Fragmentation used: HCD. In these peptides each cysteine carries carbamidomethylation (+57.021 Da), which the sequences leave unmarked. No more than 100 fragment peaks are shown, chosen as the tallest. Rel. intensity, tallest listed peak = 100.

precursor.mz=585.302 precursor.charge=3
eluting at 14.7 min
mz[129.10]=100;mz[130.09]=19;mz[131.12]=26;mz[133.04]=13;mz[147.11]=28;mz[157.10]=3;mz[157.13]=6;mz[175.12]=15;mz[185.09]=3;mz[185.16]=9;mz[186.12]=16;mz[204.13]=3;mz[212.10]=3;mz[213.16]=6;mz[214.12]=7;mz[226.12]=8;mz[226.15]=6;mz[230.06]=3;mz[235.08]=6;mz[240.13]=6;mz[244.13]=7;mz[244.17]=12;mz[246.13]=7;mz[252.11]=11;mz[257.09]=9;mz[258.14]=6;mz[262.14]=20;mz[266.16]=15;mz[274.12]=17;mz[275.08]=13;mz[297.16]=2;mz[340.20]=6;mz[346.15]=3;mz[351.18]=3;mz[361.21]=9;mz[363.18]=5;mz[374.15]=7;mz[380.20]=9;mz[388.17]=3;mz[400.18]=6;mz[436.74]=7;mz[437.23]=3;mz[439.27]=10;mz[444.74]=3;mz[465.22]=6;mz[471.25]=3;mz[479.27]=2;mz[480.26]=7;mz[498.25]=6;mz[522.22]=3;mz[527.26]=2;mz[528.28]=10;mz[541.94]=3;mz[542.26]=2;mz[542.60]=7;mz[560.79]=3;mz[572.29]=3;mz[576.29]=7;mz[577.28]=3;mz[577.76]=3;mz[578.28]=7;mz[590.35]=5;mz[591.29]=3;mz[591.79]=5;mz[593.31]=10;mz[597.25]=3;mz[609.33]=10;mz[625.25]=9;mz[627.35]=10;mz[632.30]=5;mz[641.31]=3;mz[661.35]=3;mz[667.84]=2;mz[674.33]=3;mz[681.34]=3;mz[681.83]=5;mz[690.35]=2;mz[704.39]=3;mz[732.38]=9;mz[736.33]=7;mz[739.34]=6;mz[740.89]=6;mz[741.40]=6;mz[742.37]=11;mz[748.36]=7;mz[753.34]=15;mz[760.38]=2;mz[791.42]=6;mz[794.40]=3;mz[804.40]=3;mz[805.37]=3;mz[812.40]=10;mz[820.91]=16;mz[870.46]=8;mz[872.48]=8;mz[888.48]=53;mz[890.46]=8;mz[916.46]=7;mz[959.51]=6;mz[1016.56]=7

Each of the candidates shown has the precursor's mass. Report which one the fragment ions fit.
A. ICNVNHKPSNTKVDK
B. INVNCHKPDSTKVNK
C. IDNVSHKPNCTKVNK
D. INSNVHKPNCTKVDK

The answer is A. The b and y ion matches total 14 for A, 7 for B, 3 for C and 7 for D.

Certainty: 90%
Fragment matches: 147.11 is y1, 262.14 is y2, 361.21 is y3, 590.35 is y5, 704.39 is y6, 791.42 is y7, 888.48 is y8, 444.74 is y8++, 1016.56 is y9, 740.89 is y13++, 820.91 is y14++, 274.12 is b2, 388.17 is b3, 804.40 is b14++, 129.10 is y1-H2O, 130.09 is y1-NH3, 244.13 is y2-H2O, 870.46 is y8-H2O, 732.38 is y13-NH3++, 812.40 is y14-NH3++, 246.13 is a2, 351.18 is int. VNH, 374.15 is int. CNV, 380.20 is int. NHK, 400.18 is int. PSNT, 465.22 is int. NVNH, 479.27 is int. VNHK, 528.28 is int. PSNTK, 627.35 is int. PSNTKV, 133.04 is imm C(cam), 741.40 is y13++ isotope